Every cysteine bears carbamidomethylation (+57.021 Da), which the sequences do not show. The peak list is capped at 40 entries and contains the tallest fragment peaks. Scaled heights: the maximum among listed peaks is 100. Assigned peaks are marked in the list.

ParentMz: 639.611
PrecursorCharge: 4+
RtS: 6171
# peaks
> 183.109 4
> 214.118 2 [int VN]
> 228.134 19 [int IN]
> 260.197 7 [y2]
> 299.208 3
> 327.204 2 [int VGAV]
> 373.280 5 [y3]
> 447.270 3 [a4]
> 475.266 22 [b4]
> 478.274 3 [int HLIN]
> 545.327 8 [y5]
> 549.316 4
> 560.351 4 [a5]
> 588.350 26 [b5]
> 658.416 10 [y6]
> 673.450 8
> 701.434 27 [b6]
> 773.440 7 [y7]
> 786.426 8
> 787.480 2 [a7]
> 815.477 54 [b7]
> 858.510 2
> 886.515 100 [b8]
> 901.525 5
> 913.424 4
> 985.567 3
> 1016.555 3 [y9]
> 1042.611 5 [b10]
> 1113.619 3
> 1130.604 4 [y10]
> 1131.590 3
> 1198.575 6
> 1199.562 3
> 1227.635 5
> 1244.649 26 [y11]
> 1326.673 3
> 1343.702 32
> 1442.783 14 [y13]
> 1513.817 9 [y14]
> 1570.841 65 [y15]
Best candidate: [-17.0265]-QIIHLINAVGAVVNNDKDIGDLLK
Reliability: 0.99
Other possibilities: none
Explained intensity: 82% | Backbone bonds with an ion: 16 of 23 | From protein: Alpha-1,4 glucan phosphorylase (SMACR_09126, A0A8S8ZGG3) | Protein positions: 673-696 | Organism: Sordaria macrospora | Order not fixed by the main ion series: Q1-H4, D16-K17, G20-D21, L23-K24

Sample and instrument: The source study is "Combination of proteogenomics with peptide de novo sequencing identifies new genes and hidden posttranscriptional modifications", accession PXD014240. Sample source (organism): Sordaria macrospora. Protein cleavage by trypsin.